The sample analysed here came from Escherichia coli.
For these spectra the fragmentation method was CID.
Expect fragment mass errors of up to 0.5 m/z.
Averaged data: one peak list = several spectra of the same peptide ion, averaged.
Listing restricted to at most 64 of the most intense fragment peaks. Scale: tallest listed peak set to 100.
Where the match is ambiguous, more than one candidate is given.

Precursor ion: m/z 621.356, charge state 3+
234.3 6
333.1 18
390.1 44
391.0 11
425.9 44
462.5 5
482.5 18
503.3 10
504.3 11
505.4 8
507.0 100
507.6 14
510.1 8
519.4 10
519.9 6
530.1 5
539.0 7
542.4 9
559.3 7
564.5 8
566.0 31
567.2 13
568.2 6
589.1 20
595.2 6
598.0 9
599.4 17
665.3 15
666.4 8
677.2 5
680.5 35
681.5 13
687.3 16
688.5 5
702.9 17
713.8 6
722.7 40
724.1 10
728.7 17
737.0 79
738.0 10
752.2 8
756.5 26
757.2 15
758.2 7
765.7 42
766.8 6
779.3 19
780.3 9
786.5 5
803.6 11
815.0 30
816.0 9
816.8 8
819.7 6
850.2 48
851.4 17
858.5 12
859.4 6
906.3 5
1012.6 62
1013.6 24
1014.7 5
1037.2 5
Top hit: HFAPIVNAPEVAILGVSK (prob. 99%)
Modified residues: none | Formula: C87H140N22O23 | Monoisotopic mass: 1861.0462 Da | Bond coverage: 10 of 17
Assignments: y10^2 = 507.0, b14^2 = 737.0, y10 = 1012.6, b8 = 850.2, y4 = 390.1, b8^2 = 425.9, b15^2 = 765.7, b13^2 = 680.5, b16^2 = 815.0, b15-H2O^2 = 756.5, y10 iso1 = 1013.6, b7 = 779.3, y3 = 333.1, y12^2 = 599.4, y7 = 687.3, b6 = 665.3, b17^2 = 858.5, y4 iso1 = 391.0, y5 = 503.3, b7 iso1 = 780.3, y11^2 = 542.4, b6 iso1 = 666.4, y8 = 786.5